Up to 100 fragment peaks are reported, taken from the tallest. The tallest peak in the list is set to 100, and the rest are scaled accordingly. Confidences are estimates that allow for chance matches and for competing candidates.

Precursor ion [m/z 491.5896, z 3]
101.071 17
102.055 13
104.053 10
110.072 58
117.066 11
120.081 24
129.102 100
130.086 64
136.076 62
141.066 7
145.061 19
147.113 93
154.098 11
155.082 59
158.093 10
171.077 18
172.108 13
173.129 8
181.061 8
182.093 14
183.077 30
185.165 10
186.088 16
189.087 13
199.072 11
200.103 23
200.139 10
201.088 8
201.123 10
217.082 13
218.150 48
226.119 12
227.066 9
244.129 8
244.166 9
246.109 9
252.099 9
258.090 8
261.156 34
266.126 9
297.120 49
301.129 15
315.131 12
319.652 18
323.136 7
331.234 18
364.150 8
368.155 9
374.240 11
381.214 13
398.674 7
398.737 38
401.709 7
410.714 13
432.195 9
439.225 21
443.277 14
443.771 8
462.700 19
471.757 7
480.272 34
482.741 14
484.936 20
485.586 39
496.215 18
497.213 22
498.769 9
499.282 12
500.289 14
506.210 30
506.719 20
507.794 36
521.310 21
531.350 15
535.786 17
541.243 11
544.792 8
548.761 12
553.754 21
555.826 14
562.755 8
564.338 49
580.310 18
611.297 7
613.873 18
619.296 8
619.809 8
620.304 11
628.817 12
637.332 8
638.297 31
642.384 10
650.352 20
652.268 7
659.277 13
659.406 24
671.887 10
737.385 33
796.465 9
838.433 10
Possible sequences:
#1 QANAEYHQSILAK (secure)
Monoisotopic mass: 1471.7419 Da
Mass error: +3.4 ppm
Explained intensity: 53%
Protein: Programmed cell death 6-interacting protein (PDCD6IP, Q8WUM4)
Residues: 253-265
Measured neutral mass: 1471.747 Da
Fragment assignments:
y1 147.11
y2 218.15
y3 331.23
y5 531.35
y6 659.41
y7 796.47
y7^2+ 398.74
y8^2+ 480.27
y9^2+ 544.79
y10^2+ 580.31
y11^2+ 637.33
b2 200.10
y1-H2O 129.10
y1-NH3 130.09
y2-H2O 200.14
y2-NH3 201.12
y6-NH3 642.38
y8-NH3^2+ 471.76
y9-H2O^2+ 535.79
y11-NH3^2+ 628.82
b2-H2O 182.09
b2-NH3 183.08
b3-NH3 297.12
b4-NH3 368.16
b5-H2O 496.22
b6-H2O 659.28
b7-H2O^2+ 398.67
b8-H2O^2+ 462.70
b10-H2O^2+ 562.76
b11-H2O^2+ 619.30
a1 101.07
a2 172.11
prec-H2O^3+ 485.59
AN-CO internal 158.09
AN internal 186.09
AE internal 201.09
HQ internal 266.13
YH internal 301.13
NAE internal 315.13
AEY internal 364.15
imm E 102.06
imm H 110.07
imm Y 136.08

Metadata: Species of origin: Homo sapiens. Sample details: material: colorectal tissue, microdissected cells (FFPE); clinical group: adenoma. The method of fragmentation was HCD.